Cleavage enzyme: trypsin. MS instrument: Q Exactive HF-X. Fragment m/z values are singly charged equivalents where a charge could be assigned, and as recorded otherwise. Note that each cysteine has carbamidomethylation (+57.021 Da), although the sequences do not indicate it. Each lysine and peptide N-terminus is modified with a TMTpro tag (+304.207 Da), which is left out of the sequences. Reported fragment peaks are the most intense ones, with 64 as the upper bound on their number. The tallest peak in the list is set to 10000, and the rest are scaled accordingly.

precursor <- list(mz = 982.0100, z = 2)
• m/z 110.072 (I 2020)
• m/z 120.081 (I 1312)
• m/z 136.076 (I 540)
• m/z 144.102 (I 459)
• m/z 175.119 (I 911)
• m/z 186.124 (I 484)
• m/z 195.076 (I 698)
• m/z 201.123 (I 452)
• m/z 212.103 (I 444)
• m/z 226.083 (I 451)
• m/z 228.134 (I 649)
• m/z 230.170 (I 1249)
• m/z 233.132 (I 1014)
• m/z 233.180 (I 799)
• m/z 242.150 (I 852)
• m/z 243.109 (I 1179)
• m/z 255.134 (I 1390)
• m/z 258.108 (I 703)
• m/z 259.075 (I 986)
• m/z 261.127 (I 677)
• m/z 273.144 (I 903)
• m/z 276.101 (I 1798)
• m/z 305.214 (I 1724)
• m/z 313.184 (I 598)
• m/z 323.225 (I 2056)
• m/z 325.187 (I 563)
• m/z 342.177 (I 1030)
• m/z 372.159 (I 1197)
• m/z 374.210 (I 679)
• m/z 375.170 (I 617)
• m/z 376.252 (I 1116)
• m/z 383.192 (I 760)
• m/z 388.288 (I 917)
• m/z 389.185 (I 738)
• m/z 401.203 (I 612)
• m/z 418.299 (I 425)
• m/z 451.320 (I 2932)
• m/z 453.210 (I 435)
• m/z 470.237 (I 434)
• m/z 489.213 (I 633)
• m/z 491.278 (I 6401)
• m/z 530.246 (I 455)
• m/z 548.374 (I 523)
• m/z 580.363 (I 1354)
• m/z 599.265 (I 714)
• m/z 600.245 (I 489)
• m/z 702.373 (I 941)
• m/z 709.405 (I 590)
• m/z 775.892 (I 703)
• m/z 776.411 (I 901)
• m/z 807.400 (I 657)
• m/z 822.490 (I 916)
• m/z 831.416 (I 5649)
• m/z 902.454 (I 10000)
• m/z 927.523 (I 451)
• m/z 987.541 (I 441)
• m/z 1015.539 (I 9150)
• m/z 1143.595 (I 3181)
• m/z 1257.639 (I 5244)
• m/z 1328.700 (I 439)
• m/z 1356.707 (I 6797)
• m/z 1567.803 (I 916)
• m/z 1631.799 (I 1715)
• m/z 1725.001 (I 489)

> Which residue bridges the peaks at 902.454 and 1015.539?
The observed gap, 113.085, agrees with the residue mass of leucine or isoleucine (L/I), 113.084.

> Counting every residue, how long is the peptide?
Number of residues: 15.

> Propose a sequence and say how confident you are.
ADPNEAIQNVQM[+15.9949]LLS
Confidence: 99%

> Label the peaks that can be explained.
mz,ion
201.12,y2-H2O
212.10,int(PN)
228.13,int(VQ)
233.13,int(M[+15.9949]L-CO)
242.15,int(IQ)
243.11,int(QN)
261.13,int(M[+15.9949]L)
276.10,int(QM[+15.9949])
305.21,whole tag
342.18,int(QNV)
374.21,int(M[+15.9949]LL)
375.17,int(VQM[+15.9949])
376.25,b1
389.19,int(QM[+15.9949]L)
470.24,int(QNVQ)
489.21,int(NVQM[+15.9949])
491.28,b2
702.37,b4
831.42,b5
902.45,b6
987.54,a7
1015.54,b7
1143.60,b8
1257.64,b9
1356.71,b10
1567.80,b12-CH4SO
1631.80,b12

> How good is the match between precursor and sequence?
From the calculated m/z, 982.0099, an error of +0.1 ppm follows.

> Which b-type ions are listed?
b1, b2, b4, b5, b6, b7, b8, b9, b10 and b12.

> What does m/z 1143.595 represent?
The peak at m/z 1143.595 comes from b8, that is, the first 8 residues (ADPNEAIQ), charge 1+.